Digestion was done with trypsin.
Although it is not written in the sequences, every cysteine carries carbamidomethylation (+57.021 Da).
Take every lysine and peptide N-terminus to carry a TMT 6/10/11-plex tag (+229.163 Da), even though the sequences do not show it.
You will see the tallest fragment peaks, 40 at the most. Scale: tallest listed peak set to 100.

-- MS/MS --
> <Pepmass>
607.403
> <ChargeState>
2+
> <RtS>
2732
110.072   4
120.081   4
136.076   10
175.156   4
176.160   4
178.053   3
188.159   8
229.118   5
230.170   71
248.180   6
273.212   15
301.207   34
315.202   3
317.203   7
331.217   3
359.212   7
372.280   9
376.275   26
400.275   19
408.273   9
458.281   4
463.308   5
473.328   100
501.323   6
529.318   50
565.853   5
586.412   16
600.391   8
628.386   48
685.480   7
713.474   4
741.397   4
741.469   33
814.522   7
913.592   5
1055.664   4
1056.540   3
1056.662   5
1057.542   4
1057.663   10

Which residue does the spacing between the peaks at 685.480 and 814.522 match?
Gap: 129.042 | Match: glutamate (E) | Residue mass: 129.043

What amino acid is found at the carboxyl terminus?
Lysine, symbol K.

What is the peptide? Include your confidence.
AVEVLPK
Match confidence: 99%

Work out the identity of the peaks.
229.12 int VE
230.17 tag ion
273.21 a1
301.21 b1
372.28 a2
376.28 y1
400.28 b2
473.33 y2
501.32 a3
529.32 b3
586.41 y3
600.39 a4
628.39 b4
685.48 y4
713.47 a5
741.47 b5
814.52 y5
913.59 y6

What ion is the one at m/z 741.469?
m/z 741.469 is assigned as b5, that is, the first 5 residues (AVEVL), charge 1+.

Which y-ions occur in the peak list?
y1, y2, y3, y4, y5 and y6.

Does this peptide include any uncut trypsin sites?
No missed sites.